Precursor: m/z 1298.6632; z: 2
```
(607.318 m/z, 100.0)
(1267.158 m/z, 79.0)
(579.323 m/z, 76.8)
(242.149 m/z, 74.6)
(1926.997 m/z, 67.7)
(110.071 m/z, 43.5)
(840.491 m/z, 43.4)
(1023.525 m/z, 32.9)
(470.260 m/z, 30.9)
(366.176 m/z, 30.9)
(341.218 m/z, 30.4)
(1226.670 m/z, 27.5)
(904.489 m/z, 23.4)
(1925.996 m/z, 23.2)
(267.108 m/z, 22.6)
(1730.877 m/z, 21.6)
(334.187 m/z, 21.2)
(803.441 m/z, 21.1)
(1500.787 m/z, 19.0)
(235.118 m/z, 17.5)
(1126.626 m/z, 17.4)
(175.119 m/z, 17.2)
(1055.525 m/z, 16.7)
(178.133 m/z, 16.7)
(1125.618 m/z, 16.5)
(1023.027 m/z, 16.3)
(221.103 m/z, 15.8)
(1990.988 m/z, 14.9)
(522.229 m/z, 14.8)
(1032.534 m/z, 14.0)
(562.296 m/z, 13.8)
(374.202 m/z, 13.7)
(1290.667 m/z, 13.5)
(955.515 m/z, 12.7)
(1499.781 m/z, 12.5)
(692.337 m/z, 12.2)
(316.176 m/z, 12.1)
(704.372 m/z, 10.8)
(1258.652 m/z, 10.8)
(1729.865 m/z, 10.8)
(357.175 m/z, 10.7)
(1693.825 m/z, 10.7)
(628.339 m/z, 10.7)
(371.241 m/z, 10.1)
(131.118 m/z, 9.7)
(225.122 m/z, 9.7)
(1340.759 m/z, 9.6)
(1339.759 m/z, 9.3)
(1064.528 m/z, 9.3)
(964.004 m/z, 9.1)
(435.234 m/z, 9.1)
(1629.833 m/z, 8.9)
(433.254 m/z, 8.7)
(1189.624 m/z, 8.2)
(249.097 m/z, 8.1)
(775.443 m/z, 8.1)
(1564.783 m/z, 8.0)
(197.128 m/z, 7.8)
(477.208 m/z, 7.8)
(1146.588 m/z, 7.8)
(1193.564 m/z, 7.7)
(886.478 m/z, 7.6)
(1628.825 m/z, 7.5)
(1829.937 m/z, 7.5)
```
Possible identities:
  LQVEHPVTEC(+57.02)ITGLDLVQEM(+15.99)IR 99%
Modified residues: carbamidomethylation on C10 and oxidation on M20 | Molecular formula: C111H186N30O37S2 | Calculated monoisotopic mass: 2595.3037 Da | Error: +3.2 ppm | Matched intensity: 65% | Bond coverage: 13 of 21 | Source protein: Propionyl-CoA carboxylase alpha chain, mitochondrial (PCCA, P05165) | Residues: 354-375 | Taxon: Homo sapiens | Stretches of unproven order: L1-Q2, E9-C10, G13-V17, Q18-E19, M20-I21
Peak assignments: 110.071 imm(H), 175.119 y1, 225.122 b2-NH3, 242.149 b2, 334.187 HPV internal, 341.218 b3, 357.175 QVE internal, 366.176 VEH internal, 371.241 y3-CH4SO, 435.234 y3, 470.260 b4, 579.323 a5, 607.318 b5, 628.339 y5-CH4SO, 692.337 y5, 704.372 b6, 775.443 a7, 803.441 b7, 840.491 y7-CH4SO, 886.478 b8-H2O, 904.489 b8, 955.515 y8-CH4SO, 1055.525 y18-NH3^2+, 1125.618 y10-CH4SO, 1126.626 y10-CH4SO iso1, 1189.624 y10, 1193.564 b10, 1226.670 y11-CH4SO, 1290.667 y11, 1339.759 y12-CH4SO, 1340.759 y12-CH4SO iso1, 1499.781 y13-CH4SO, 1500.787 y13-CH4SO iso1, 1628.825 y14-CH4SO, 1629.833 y14-CH4SO iso1, 1729.865 y15-CH4SO, 1730.877 y15-CH4SO iso1, 1925.996 y17-CH4SO

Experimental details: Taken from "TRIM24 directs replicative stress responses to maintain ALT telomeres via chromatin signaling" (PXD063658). Material from Homo sapiens was analysed. Recorded for this sample: material: cells; extract: streptavidin pull-down of biotinylated proteins. Enzyme: trypsin. Measured on Orbitrap Fusion Lumos (HCD).